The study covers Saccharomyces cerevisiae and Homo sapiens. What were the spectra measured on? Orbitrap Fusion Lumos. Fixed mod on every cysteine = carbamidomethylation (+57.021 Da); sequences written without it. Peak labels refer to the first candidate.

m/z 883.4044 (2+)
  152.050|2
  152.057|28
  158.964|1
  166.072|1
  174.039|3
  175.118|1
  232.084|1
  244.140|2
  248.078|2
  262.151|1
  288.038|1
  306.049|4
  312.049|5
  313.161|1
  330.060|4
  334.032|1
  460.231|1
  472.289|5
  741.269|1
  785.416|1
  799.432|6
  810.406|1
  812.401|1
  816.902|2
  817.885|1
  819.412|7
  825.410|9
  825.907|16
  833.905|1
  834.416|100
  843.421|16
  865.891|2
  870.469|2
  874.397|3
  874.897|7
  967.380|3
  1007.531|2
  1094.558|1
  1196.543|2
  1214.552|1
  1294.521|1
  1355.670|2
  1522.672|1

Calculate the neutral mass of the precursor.
Mass (neutral) 1764.794 Da, computed as (m/z − 1.00728) × 2.

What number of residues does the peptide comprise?
The peptide has 15 residues.

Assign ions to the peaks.
y(1) +R 175.118
y(2) +S 262.151
y(4) +PI 472.289
y(7) +PTE 799.432
y(8) +A 870.469
y(9) +H 1007.531
y(10) +S 1094.558
y(12) +FN 1355.670
y(13) +S[+79.9663] 1522.672
b(2) +RS 244.140
b(8) 967.380
b(11) +PTE 1294.521
b(3)-H3PO4 313.161
b(4)-H3PO4 460.231
b(6)-H2O 741.269
b(11)-H3PO4 1196.543
prec-H3PO4 2+ 834.416
prec-H2O 2+ 874.397
prec-NH3 2+ 874.897

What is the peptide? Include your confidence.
{"RSS[+79.9663]FNSHAPTEPISR": "95%", "RS[+79.9663]SFNSHAPTEPISR": "5%"}

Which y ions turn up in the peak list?
y1, y2, y4, y7, y8, y9, y10, y12 and y13.

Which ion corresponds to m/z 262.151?
The ion at m/z 262.151 is y(2), corresponding to the last 2 residues (SR), charge 1+.

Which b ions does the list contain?
b2, b8 and b11.